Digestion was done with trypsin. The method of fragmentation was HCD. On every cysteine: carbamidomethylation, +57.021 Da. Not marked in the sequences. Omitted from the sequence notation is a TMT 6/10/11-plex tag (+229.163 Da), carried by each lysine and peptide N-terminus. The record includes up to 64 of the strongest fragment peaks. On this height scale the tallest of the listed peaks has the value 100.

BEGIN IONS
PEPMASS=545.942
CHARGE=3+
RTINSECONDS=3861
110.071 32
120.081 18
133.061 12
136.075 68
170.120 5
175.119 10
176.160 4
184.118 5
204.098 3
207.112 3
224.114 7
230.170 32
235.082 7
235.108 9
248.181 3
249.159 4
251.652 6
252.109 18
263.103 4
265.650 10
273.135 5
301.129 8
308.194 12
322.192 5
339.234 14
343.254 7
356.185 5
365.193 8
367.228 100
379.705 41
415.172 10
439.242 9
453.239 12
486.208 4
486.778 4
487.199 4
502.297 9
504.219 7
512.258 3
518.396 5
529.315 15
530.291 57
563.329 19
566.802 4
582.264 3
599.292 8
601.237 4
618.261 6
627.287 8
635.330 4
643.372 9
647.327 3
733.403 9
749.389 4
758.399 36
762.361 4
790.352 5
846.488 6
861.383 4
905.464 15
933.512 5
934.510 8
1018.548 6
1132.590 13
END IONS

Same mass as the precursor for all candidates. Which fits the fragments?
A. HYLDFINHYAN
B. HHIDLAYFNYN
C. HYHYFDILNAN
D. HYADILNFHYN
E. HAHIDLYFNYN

A

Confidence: 99%
Peak annotations:
* 133.061 = y1
* 204.098 = y2
* 504.219 = y4
* 618.261 = y5
* 367.228 = b1
* 184.118 = b1^2
* 530.291 = b2
* 265.650 = b2^2
* 643.372 = b3
* 322.192 = b3^2
* 758.399 = b4
* 379.705 = b4^2
* 905.464 = b5
* 453.239 = b5^2
* 1018.548 = b6
* 1132.590 = b7
* 566.802 = b7^2
* 635.330 = b8^2
* 486.208 = y4-H2O
* 601.237 = y5-NH3
* 861.383 = y7-NH3
* 339.234 = a1
* 502.297 = a2
* 207.112 = int. YA-CO
* 224.114 = int. NH-CO
* 235.108 = int. YA
* 252.109 = int. NH
* 263.103 = int. DF
* 273.135 = int. HY-CO
* 301.129 = int. HY
* 365.193 = int. INH
* 415.172 = int. NHY
* 512.258 = int. FINH
* 110.071 = immonium H
* 120.081 = immonium F
* 136.075 = immonium Y
* 230.170 = intact tag